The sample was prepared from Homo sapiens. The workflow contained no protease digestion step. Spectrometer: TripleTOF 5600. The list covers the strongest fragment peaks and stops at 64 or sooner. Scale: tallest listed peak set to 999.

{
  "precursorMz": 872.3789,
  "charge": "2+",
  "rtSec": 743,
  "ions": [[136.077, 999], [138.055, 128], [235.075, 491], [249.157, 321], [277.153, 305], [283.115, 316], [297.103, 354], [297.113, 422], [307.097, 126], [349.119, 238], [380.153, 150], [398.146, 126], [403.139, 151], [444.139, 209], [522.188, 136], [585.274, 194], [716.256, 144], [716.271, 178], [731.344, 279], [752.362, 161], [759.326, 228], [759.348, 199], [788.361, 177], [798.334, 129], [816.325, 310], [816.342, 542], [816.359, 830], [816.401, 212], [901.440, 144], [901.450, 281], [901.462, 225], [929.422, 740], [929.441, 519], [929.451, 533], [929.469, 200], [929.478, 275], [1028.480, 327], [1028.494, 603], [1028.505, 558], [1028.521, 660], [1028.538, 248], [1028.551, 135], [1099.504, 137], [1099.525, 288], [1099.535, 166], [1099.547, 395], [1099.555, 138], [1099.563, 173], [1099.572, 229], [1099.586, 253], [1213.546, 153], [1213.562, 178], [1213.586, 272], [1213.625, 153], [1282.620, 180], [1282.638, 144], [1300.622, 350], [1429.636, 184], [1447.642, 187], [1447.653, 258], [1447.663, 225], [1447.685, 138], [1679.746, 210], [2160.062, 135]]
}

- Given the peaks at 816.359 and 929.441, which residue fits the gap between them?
  Subtraction gives 113.082, which matches the residue mass of leucine or isoleucine (L/I) (113.084).

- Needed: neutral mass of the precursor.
  First m/z − 1.00728, then × 2: 1742.743 Da.

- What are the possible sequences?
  {"LYEESHGIVANSM[Oxidation]YD": "99%"}

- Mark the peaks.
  {"297.113": "y2", "444.139": "y3", "716.256": "y6", "277.153": "b2", "759.326": "b6", "816.359": "b7", "929.441": "b8", "1028.505": "b9", "1099.547": "b10", "1213.586": "b11", "1300.622": "b12", "1447.653": "b13", "798.334": "b7-H2O", "1282.620": "b12-H2O", "1429.636": "b13-H2O", "249.157": "a2", "788.361": "a7", "901.440": "a8", "349.119": "internal NSM[Oxidation]", "136.077": "imm(Y)"}

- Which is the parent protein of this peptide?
  Bis(5'-adenosyl)-triphosphatase ENPP4 (ENPP4, Q9Y6X5), residues 81 to 95.

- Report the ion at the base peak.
  For m/z 136.077, the assignment is imm(Y): the immonium ion of tyrosine.